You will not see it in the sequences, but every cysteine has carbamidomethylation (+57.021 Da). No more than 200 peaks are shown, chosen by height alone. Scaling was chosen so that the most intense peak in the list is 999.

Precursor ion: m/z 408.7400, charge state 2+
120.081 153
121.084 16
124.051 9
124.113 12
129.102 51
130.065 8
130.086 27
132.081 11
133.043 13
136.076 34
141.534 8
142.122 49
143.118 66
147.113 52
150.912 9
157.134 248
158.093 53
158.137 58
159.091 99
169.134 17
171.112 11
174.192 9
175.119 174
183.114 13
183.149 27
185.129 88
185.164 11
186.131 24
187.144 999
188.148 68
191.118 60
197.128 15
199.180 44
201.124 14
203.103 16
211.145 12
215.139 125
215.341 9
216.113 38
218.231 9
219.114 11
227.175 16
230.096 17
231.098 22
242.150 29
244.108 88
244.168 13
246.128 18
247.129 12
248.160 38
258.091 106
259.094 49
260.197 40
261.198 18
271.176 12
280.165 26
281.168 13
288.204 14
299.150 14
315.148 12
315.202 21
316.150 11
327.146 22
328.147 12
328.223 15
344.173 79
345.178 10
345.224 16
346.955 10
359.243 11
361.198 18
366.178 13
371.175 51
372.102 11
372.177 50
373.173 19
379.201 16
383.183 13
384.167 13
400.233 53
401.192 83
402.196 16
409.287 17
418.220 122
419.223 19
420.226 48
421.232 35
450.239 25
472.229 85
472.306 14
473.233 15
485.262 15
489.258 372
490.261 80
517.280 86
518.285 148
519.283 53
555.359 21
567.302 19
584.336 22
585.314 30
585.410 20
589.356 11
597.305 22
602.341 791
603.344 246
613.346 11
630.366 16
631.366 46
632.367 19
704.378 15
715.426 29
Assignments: 157.134 internal-IA-28; 158.093 y1-17; 158.137 internal-IA-28 13C; 159.091 immonium W; 175.119 y1; 185.129 internal-IA; 186.131 internal-IA 13C; 187.144 a2; 188.148 a2 13C; 197.128 b2-18; 199.180 internal-II-28; 215.139 b2; 216.113 internal-GW-28; 227.175 internal-II; 242.150 internal-IAG; 244.108 internal-GW; 315.148 internal-AGW; 328.223 b3; 344.173 y2-17; 345.178 y2-17 13C; 361.198 y2; 401.192 y3-17; 402.196 y3-17 13C; 418.220 y3; 419.223 y3 13C; 472.229 y4-17; 473.233 y4-17 13C; 489.258 y4; 490.261 y4 13C; 585.314 y5-17; 602.341 y5; 603.344 y5 13C; 715.426 y6
ID: TIIAGWR
Certainty: confident, 99%
Elemental formula: C38H61N11O9
Monoisotopic mass: 815.4654 Da
Backbone bonds with an ion: 6 of 6
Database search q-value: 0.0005
Protein match: T-complex protein 1 subunit beta (CCT2, P78371)
Location: 125-131
Observed mass: 815.465 Da
Cleavage: one end was not made by the enzyme

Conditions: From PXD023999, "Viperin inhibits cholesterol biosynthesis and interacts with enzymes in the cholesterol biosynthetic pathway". The specimen is from Homo sapiens. Conditions of this sample: strain: HEK293T; material: cells; genotype: 3x-FLAG-viperin overexpression; treatment: anti-FLAG pull-down; extract: anti-FLAG immunoprecipitation. The proteins had been digested by trypsin. Data were collected with HCD fragmentation on Orbitrap Fusion.